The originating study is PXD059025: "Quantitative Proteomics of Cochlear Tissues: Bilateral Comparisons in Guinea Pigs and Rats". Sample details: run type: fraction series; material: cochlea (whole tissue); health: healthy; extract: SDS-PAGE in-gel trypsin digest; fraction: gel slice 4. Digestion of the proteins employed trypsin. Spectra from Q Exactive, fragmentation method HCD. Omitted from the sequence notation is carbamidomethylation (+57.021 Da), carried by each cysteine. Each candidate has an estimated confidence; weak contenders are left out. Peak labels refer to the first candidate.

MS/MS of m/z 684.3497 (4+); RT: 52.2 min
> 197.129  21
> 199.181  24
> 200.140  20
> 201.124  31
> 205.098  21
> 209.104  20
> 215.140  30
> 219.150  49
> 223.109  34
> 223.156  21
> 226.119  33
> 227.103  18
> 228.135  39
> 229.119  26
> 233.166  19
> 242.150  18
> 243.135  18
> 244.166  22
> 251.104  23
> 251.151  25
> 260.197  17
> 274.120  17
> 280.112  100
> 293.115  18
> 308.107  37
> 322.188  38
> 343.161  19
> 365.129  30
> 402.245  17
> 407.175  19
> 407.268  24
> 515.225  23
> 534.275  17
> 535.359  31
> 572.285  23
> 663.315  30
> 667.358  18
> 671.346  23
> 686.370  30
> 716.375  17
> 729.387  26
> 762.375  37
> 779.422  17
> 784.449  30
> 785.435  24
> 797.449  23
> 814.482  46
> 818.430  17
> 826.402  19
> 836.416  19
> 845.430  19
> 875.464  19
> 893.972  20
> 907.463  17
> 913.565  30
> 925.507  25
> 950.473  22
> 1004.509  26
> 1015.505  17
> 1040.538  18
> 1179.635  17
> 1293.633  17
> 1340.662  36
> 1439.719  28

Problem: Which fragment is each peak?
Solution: y2 at 260.197; y3 at 407.268; y4 at 535.359; y6 at 797.449; y7 at 925.507; y8 at 1040.538; y11 at 1340.662; y12 at 1439.719; y14++ at 845.430; b2 at 205.098; b3 at 365.129; y14-H2O++ at 836.416

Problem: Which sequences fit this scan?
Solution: GFCFVSYLAHLVGDQDQFDKFLK, probability 90%

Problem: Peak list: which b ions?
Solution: b2 and b3.

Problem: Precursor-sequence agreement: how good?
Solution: The calculated m/z is 684.3388, so the error is +15.9 ppm.

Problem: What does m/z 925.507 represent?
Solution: The signal at m/z 925.507 corresponds to y7, namely the last 7 residues (QFDKFLK), charge 1+.

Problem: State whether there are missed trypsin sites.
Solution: Yes: after K20 (1 in all).